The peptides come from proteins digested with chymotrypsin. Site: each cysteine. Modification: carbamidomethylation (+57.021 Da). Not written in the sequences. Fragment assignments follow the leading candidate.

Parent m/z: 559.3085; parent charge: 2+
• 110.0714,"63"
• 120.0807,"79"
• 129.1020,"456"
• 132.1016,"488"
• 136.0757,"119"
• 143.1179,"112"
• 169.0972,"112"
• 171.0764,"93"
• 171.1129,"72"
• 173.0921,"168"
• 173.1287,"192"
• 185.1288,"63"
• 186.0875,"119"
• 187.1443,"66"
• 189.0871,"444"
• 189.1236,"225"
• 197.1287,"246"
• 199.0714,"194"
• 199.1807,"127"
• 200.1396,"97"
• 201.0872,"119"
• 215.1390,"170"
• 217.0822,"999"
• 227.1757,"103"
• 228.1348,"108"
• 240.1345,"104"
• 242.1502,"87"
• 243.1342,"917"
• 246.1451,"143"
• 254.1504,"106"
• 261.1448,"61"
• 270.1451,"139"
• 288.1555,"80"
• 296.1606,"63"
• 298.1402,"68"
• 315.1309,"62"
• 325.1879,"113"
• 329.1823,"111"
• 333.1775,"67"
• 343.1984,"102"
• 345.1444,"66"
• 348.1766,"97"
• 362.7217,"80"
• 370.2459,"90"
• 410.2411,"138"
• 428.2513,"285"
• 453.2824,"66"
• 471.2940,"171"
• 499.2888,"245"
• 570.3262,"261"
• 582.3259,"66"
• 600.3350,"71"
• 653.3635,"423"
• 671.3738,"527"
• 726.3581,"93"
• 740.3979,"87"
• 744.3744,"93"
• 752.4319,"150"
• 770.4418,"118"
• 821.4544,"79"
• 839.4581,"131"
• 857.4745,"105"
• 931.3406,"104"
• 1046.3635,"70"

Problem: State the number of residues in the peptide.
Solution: 11 residues in total.

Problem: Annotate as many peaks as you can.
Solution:
* 132.1016 = y1
* 261.1448 = y2
* 348.1766 = y3
* 201.0872 = b2
* 329.1823 = b3
* 428.2513 = b4
* 499.2888 = b5
* 570.3262 = b6
* 671.3738 = b7
* 770.4418 = b8
* 857.4745 = b9
* 243.1342 = y2-H2O
* 410.2411 = b4-H2O
* 653.3635 = b7-H2O
* 752.4319 = b8-H2O
* 839.4581 = b9-H2O
* 173.0921 = a2
* 471.2940 = a5
* 242.1502 = int(VAA)
* 270.1451 = int(TVS-H2O)
* 288.1555 = int(TVS)
* 343.1984 = int(VAAT)
* 370.2459 = int(KVAA)

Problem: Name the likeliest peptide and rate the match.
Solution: AEKVAATVSEL 0.99

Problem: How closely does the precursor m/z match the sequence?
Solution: The mass error is -0.2 ppm, as the calculated m/z is 559.3086.

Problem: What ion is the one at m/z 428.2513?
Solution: Peak at m/z 428.2513, assigned b4: the first 4 residues (AEKV), charge 1+.

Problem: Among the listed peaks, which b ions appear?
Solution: b2, b3, b4, b5, b6, b7, b8 and b9.

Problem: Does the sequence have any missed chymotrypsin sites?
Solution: Zero.